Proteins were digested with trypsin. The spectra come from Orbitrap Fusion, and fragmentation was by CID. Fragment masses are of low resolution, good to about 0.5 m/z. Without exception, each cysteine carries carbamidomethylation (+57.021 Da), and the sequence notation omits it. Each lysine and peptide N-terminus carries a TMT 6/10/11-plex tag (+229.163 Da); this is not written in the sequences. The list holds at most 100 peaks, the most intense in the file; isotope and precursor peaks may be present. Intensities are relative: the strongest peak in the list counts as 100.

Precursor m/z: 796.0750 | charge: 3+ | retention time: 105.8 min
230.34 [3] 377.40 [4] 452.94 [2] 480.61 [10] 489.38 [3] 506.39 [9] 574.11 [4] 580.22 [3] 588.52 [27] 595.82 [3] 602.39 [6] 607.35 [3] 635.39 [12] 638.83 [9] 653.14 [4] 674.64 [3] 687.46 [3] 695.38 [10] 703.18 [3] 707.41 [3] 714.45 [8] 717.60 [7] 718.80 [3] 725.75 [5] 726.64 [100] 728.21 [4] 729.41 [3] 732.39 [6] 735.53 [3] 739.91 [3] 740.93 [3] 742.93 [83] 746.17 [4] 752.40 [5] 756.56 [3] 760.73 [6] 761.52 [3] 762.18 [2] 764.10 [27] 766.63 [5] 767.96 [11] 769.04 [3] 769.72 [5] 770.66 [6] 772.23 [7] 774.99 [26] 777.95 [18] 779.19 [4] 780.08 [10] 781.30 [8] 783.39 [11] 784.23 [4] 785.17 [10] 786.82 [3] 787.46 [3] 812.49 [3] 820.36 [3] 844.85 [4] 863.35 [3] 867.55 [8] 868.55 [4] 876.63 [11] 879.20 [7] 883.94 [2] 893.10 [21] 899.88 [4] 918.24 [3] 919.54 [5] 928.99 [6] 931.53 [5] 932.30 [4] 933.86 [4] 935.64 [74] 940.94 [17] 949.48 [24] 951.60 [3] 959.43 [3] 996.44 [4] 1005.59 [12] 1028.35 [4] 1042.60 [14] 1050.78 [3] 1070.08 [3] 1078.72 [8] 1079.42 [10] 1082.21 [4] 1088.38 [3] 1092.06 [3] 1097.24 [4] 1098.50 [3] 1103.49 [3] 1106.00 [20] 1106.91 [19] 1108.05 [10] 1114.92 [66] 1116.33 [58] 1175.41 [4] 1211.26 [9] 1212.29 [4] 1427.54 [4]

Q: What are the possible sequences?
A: FEEQGDFESEKLWQR
Probability correct: 99%
Runners-up: nothing close

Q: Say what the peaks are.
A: [(480.61, "y5 2+"), (489.38, "y3"), (506.39, "b2"), (588.52, "y7 2+"), (602.39, "y4"), (607.35, "a3"), (635.39, "b3"), (726.64, "y9 2+"), (774.99, "y10-H2O 2+"), (812.49, "y11 2+"), (820.36, "b5"), (867.55, "y12-H2O 2+"), (876.63, "y12 2+"), (893.10, "b11 2+"), (935.64, "b6"), (949.48, "b12 2+"), (1005.59, "y14 2+"), (1042.60, "b13 2+"), (1427.54, "b10")]

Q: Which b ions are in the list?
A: b2, b3, b5, b6, b10, b11, b12 and b13.